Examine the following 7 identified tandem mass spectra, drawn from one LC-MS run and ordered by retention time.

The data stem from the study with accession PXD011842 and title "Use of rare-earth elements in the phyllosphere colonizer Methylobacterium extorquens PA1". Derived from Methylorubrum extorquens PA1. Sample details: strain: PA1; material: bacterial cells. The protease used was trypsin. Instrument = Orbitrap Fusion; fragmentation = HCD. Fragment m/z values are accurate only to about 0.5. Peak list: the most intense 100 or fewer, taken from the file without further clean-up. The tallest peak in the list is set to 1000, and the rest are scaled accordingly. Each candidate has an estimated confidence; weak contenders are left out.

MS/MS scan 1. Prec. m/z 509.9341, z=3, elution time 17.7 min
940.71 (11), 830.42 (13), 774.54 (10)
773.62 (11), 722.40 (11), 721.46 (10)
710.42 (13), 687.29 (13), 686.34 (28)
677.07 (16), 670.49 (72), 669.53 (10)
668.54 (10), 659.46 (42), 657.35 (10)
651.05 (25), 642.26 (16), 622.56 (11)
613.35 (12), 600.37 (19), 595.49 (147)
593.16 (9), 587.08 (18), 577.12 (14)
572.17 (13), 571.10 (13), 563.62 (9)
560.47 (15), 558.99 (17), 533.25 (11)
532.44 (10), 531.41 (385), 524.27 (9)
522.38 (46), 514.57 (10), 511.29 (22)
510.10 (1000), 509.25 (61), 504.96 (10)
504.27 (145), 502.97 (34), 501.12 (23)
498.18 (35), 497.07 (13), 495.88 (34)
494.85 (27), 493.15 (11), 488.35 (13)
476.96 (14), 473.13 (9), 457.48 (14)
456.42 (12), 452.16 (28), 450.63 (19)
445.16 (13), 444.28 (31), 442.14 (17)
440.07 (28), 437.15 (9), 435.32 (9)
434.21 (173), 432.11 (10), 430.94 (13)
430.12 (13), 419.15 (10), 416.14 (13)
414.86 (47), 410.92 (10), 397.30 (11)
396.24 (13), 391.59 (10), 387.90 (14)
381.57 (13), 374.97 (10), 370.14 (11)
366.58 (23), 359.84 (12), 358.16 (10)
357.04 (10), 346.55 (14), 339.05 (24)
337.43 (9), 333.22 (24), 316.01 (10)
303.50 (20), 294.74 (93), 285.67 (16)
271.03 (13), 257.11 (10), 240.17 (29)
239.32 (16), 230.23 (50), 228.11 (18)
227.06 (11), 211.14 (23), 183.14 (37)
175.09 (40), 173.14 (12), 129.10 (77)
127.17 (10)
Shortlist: {"(pyro)-QVQKGTLSDEQRR": "almost certain, 98%"}
Fragment annotation:
mz,ion
175.09,y_1
230.23,y_3²⁺
294.74,y_4²⁺
502.97,y_8²⁺
531.41,y_9²⁺
595.49,y_10²⁺
659.46,y_11²⁺
211.14,b_2
524.27,b_5
522.38,y_9-H2O²⁺
183.14,a_2
504.27,precursor-H2O³⁺

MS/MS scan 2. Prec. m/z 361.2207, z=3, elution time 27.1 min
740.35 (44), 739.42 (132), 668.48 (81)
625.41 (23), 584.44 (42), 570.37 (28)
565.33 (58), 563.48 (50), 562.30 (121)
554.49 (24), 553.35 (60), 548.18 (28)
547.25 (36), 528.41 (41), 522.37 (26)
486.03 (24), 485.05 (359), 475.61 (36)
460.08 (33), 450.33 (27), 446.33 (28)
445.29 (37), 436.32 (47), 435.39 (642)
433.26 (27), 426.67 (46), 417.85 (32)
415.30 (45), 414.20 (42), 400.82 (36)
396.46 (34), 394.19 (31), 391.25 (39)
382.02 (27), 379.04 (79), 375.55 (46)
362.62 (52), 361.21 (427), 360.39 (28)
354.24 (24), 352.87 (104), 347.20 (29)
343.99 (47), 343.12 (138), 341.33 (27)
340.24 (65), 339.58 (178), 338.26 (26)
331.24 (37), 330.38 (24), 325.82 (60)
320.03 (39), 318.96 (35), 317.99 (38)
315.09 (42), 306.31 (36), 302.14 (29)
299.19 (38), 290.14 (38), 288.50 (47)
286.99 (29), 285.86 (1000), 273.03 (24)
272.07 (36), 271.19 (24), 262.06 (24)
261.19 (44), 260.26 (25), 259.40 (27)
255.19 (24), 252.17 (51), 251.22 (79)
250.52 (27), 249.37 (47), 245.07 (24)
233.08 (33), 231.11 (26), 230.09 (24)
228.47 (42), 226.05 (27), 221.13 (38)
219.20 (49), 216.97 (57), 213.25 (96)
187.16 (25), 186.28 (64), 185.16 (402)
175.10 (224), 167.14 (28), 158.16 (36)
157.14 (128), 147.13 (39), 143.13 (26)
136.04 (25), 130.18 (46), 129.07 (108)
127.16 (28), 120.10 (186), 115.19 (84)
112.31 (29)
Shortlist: {"IVIADARAPR": "almost certain, 99%"}
Fragment annotation:
mz,ion
175.10,y_1
272.07,y_2
570.37,y_5
285.86,y_5²⁺
435.39,y_8²⁺
485.05,y_9²⁺
213.25,b_2
739.42,b_7
157.14,y_1-H2O
185.16,a_2
343.12,y_3 or y_6²⁺
740.35,b_7 13C

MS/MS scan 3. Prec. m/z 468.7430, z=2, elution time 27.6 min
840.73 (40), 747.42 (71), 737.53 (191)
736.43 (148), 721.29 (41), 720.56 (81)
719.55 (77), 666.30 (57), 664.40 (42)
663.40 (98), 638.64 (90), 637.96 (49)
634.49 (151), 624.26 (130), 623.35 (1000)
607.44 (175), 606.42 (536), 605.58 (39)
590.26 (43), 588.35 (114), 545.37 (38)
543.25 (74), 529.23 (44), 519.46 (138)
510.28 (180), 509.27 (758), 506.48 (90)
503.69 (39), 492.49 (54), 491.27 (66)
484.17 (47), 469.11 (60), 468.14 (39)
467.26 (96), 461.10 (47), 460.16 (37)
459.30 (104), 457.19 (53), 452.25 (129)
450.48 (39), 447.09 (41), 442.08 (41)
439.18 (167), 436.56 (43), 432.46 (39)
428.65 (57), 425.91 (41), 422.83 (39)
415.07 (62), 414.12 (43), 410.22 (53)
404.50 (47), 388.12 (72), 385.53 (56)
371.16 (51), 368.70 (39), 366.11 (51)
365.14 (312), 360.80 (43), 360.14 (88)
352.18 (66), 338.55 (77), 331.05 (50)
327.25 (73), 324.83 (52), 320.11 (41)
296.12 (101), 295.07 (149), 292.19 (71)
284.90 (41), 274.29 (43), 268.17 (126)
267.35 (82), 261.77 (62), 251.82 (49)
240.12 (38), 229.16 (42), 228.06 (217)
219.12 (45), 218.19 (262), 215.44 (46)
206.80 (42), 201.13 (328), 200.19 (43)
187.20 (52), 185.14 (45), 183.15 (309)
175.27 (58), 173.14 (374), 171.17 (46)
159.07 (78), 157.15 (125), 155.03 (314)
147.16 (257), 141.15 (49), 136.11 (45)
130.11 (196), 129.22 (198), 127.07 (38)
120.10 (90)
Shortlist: {"EALNGSFAK": "almost certain, 99%"}
Fragment annotation:
mz,ion
147.16,y_1
218.19,y_2
365.14,y_3
452.25,y_4
509.27,y_5
623.35,y_6
736.43,y_7
201.13,b_2
129.22,y_1-H2O
200.19,y_2-H2O
491.27,y_5-H2O
183.15,b_2-H2O
410.22,b_4-H2O
173.14,a_2
120.10,imm(F)
366.11,y_3 13C
510.28,y_5 13C
624.26,y_6 13C

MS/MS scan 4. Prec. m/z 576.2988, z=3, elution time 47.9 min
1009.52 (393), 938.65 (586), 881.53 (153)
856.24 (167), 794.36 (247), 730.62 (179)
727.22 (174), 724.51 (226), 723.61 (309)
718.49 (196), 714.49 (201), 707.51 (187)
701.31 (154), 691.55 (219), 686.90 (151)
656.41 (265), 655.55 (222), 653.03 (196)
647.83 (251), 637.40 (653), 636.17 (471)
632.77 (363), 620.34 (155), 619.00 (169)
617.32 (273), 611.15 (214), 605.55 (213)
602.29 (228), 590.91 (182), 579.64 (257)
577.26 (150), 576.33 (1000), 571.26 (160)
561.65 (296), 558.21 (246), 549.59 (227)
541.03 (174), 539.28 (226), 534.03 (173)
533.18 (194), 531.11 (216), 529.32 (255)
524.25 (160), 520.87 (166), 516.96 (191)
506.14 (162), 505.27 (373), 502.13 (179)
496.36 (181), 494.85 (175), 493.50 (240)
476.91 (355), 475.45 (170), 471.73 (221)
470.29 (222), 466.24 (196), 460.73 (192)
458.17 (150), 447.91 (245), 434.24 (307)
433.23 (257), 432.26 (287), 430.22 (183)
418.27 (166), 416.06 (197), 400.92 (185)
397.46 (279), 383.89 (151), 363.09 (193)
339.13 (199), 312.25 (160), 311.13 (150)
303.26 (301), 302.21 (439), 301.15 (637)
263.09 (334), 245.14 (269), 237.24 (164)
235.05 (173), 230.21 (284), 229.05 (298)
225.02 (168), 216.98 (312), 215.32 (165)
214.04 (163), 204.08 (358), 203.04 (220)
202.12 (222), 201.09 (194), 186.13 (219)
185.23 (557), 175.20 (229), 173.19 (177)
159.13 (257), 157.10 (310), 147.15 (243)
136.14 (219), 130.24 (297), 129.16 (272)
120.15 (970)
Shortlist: {"FDGGVELAGSASPHVVGK": "almost certain, 99%"}
Fragment annotation:
mz,ion
147.15,y_1
204.08,y_2
539.28,y_5
636.17,y_6
723.61,y_7
794.36,y_8
881.53,y_9
938.65,y_10
1009.52,y_11
505.27,y_11²⁺
561.65,y_12²⁺
263.09,b_2
235.05,a_2
458.17,b_5-H2O or b_10-H2O²⁺
120.15,imm(F)

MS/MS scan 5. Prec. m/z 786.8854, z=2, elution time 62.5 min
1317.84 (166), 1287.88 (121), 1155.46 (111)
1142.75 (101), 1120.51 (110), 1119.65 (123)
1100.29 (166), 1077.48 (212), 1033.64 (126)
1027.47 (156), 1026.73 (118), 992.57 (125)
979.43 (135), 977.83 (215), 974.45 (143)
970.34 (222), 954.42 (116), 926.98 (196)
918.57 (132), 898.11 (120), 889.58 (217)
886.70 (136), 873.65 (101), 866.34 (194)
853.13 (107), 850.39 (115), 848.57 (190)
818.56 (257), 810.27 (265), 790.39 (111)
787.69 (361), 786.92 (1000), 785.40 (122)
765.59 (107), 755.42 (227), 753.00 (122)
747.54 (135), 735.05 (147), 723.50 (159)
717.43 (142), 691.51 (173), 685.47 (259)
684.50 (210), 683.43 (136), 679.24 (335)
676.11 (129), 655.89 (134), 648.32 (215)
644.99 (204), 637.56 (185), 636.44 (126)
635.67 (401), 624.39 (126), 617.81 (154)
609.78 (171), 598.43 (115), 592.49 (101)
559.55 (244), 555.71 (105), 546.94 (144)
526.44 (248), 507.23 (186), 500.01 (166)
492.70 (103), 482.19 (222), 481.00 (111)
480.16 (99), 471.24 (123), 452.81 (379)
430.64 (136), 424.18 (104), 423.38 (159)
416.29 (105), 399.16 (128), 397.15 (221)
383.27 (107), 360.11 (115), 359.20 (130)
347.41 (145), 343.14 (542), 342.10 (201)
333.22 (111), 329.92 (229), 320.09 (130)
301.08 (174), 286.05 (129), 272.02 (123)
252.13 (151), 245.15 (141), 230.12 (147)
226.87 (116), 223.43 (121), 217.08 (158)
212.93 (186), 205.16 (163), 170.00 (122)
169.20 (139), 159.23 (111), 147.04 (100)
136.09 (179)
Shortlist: {"AVDPATEAAVSAWER": "highly likely, 90%"}
Fragment annotation:
mz,ion
648.32,y_5
747.54,y_6
818.56,y_7
889.58,y_8
1119.65,y_10
1287.88,y_12
286.05,b_3
383.27,b_4
684.50,b_7
755.42,b_8
159.23,imm(W)
1120.51,y_10 13C

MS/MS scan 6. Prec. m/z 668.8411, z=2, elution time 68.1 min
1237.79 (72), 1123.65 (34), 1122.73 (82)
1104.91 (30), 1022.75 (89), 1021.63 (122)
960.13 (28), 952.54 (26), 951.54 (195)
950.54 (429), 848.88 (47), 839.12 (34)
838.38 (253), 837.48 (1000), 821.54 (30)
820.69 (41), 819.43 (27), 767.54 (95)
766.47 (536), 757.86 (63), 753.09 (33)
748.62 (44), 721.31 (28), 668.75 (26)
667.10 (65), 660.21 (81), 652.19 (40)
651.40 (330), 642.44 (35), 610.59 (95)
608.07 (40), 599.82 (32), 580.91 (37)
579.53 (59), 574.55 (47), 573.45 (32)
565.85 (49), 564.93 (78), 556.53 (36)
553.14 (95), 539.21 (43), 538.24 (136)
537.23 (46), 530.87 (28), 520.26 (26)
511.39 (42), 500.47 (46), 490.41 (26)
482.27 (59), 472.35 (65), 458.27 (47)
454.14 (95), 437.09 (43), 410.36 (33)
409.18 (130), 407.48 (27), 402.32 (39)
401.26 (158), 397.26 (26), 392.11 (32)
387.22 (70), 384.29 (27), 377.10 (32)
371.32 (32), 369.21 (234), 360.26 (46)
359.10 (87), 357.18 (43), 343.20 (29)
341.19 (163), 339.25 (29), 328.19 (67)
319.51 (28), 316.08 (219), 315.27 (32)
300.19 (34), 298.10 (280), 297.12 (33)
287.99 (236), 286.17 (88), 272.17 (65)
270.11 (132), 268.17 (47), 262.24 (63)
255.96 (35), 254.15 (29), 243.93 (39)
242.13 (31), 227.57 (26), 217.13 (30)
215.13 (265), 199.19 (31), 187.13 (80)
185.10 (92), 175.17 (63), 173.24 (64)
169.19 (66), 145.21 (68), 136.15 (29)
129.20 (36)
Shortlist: {"VDTALADLEFSR": "almost certain, 99%"}
Fragment annotation:
mz,ion
175.17,y_1
262.24,y_2
409.18,y_3
538.24,y_4
651.40,y_5
766.47,y_6
837.48,y_7
950.54,y_8
1021.63,y_9
1122.73,y_10
1237.79,y_11
215.13,b_2
316.08,b_3
387.22,b_4
520.26,y_4-H2O
819.43,y_7-H2O
610.59,y_11-H2O²⁺
298.10,b_3-H2O
369.21,b_4-H2O
482.27,b_5-H2O
187.13,a_2
287.99,a_3
359.10,a_4
472.35,a_5
553.14,b_6-H2O or y_10-H2O²⁺
660.21,precursor-H2O²⁺
410.36,y_3 13C
539.21,y_4 13C
767.54,y_6 13C
838.38,y_7 13C
951.54,y_8 13C
1022.75,y_9 13C
1123.65,y_10 13C

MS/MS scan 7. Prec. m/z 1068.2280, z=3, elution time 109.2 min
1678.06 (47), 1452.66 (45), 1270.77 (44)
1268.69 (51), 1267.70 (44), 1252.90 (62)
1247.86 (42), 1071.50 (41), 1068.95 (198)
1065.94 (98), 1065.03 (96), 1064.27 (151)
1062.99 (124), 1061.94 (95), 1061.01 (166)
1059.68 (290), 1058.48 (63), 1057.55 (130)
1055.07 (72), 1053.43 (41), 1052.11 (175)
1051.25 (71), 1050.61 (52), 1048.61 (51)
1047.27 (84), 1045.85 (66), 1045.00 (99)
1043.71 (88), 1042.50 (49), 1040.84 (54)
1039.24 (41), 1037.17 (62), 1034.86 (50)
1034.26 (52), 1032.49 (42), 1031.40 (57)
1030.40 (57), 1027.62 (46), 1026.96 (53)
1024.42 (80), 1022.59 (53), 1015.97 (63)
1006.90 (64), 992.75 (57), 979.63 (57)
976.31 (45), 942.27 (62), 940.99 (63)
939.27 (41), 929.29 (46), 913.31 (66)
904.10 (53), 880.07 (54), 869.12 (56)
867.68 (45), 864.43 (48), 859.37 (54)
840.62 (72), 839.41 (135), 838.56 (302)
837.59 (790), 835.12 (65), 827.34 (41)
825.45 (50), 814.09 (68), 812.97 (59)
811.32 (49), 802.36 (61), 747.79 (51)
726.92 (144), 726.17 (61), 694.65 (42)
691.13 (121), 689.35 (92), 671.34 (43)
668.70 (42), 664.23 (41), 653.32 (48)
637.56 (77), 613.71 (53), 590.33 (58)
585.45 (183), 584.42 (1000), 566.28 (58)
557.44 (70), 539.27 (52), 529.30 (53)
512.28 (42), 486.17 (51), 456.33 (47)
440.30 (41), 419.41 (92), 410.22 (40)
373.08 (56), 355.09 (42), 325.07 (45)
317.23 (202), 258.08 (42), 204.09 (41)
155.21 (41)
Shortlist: {"WEGLAPEQIGDALALIGDTSDNVPGVPGIGLK": "highly likely, 90%"}
Fragment annotation:
mz,ion
317.23,y_3
584.42,y_6
837.59,y_9
419.41,y_9²⁺
1050.61,y_11
373.08,b_3
486.17,b_4
557.44,b_5
1024.42,b_9
1267.70,b_12
691.13,b_13²⁺
1678.06,b_16
539.27,b_5-H2O
585.45,y_6 13C
838.56,y_9 13C